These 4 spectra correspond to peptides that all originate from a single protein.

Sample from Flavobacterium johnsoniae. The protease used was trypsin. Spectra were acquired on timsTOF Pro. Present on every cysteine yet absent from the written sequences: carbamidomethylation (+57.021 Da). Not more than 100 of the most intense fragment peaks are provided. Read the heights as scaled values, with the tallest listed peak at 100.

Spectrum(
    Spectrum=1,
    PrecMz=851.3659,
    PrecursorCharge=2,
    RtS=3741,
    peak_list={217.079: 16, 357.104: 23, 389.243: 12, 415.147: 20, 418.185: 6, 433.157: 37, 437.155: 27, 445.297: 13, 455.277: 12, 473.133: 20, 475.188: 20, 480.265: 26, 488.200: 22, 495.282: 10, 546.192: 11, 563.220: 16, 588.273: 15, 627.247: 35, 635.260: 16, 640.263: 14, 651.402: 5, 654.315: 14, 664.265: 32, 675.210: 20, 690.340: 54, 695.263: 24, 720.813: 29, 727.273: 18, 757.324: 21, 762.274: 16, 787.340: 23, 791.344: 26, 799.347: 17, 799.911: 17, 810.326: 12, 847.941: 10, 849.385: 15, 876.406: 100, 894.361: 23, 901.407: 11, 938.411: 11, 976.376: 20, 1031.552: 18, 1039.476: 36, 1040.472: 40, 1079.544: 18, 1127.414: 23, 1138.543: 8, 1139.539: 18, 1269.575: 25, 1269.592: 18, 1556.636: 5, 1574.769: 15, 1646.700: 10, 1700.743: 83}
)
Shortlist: {"TSN[Deamidated]EMVYGEDWEIK": "95%"}
Peaks accounted for: 876.406 y7, 690.340 y5, 1040.472 y8 iso1, 433.157 b4, 1039.476 y8, 1269.575 y10, 1127.414 b10, 757.324 y12^2+, 415.147 b4-18, 389.243 y3, 546.192 b5-18, 1138.543 y9

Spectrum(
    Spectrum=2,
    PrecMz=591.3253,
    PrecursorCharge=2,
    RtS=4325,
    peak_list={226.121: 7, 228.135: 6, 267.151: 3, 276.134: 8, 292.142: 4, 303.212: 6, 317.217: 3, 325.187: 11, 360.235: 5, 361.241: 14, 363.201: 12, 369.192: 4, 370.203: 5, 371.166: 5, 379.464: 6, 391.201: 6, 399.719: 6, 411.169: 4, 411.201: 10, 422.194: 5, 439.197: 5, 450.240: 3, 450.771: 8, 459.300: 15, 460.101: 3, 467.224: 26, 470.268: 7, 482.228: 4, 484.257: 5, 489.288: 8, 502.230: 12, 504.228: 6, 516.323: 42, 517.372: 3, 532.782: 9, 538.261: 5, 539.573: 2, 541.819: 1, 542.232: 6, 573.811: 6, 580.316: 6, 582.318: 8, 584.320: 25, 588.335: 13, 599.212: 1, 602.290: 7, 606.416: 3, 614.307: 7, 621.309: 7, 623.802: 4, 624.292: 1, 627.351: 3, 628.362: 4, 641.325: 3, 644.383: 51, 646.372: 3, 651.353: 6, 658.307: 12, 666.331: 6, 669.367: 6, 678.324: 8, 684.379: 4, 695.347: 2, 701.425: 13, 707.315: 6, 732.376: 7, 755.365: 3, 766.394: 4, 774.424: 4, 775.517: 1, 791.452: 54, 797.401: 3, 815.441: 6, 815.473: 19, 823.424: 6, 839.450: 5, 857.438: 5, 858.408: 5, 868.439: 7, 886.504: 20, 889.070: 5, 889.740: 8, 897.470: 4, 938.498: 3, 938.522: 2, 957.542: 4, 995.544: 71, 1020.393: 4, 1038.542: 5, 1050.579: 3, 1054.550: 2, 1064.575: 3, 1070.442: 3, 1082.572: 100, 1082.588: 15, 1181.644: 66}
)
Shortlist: {"VSGFFQGVGKR": "99%"}
Peaks accounted for: 1082.572 y10, 995.544 y9, 1181.644 parent, 791.452 y7, 644.383 y6, 516.323 y5, 459.300 y4, 363.201 a4, 532.782 y10-18^2+, 582.318 parent-18^2+, 276.134 int FQ, 226.121 b3-18, 303.212 y2, 391.201 b4, 666.331 b6, 360.235 y3, 439.197 int SGFF, 538.261 b5, 774.424 y7-17, 1064.575 y10-18, 627.351 y6-17, 938.522 y8

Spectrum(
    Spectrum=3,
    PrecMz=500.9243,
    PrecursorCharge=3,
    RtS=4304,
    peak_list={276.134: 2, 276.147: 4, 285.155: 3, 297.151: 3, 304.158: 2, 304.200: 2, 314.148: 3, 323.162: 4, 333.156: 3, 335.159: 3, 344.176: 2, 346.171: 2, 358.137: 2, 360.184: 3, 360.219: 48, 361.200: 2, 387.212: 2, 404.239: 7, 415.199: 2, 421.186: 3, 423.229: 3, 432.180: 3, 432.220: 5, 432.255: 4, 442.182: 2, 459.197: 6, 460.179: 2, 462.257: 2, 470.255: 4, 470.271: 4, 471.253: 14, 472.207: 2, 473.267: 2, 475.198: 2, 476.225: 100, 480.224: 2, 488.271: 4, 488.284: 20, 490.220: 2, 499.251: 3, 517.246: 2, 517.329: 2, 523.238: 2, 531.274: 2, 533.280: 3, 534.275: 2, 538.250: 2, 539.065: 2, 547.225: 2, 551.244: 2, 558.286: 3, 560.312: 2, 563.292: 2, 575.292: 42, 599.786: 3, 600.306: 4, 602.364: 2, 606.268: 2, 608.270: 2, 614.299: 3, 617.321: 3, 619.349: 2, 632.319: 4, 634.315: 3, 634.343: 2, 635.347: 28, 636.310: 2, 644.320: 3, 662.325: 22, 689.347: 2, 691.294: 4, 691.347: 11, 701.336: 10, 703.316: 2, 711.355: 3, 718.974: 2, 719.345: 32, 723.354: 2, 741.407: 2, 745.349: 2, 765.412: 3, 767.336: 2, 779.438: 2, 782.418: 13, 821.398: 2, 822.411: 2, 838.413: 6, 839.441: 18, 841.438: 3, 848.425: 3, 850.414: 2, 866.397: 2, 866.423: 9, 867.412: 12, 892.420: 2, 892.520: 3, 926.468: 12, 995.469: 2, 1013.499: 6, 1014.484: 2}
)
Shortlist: {"RGFDVSGFFQGVGK": "99%"}
Peaks accounted for: 476.225 b4, 360.219 y4, 575.292 b5, 719.345 b7, 635.347 y6, 662.325 b6, 488.284 y5, 839.441 y8, 471.253 y5-17, 782.418 y7, 926.468 y9, 691.347 a7, 701.336 b7-18, 866.423 b8, 459.197 b4-17, 1013.499 b9, 599.786 b11^2+, 360.184 b7^2+, 644.320 y12^2+, 333.156 int FQG, 285.155 int QGV, 822.411 y8-17, 480.224 int GFFQ, 344.176 b3-17, 276.134 int FQ, 361.200 b3, 995.469 b9-18

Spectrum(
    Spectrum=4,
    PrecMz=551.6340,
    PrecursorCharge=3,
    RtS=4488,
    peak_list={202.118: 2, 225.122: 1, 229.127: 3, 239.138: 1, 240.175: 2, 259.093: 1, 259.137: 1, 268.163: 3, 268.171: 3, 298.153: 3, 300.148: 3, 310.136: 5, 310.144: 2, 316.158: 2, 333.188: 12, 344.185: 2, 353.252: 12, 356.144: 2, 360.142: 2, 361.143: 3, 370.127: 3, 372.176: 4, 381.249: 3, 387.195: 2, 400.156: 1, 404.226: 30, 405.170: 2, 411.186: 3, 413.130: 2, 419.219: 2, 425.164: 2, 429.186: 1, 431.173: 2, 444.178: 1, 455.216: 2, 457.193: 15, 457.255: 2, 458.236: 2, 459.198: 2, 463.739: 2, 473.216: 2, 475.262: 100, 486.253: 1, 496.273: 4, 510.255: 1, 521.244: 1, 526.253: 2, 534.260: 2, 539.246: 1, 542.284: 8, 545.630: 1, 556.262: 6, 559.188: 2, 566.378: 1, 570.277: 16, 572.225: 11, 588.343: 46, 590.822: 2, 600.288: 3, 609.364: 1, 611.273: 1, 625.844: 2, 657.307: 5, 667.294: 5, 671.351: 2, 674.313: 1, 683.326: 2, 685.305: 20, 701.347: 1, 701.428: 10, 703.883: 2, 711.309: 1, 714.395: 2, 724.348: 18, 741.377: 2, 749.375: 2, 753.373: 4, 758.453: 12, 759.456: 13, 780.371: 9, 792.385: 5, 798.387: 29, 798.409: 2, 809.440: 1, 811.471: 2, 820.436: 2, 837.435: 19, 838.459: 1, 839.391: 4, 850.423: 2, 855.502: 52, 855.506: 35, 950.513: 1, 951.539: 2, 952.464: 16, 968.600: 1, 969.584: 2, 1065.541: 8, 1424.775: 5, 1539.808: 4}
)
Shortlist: {"LDPTEEIPGLIAAGTR": "99%"}
Peaks accounted for: 475.262 y5, 588.343 y6, 855.506 y9, 404.226 y4, 798.387 b7, 685.305 b6, 952.464 b9, 570.277 int PTEEI, 457.193 int PTEE, 333.188 y3, 758.453 y8, 701.428 y7, 780.371 b7-18, 1065.541 b10, 556.262 b5, 657.307 a6, 667.294 b6-18, 1424.775 y14, 372.176 int EEI, 1539.808 y15, 381.249 int IPGL, 229.127 y5-18^2+, 387.195 y4-17, 360.142 int TEE, 458.236 y5-17, 316.158 y3-17, 457.255 y5-18, 703.883 y14-18^2+, 968.600 y10, 259.137 y2-17, 259.093 int EE, 545.630 parent-18^3+

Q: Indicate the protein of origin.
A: TonB-linked outer membrane protein, SusC/RagA family (SAMN05444388_102376, A0A1M5J463).

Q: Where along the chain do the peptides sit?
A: LDPTEEIPGLIAAGTR (254-269), TSNEMVYGEDWEIK (301-314), RGFDVSGFFQGVGK (938-951), VSGFFQGVGKR (942-952).

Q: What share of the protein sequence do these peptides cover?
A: 45 of 1095 residues, which is 4%.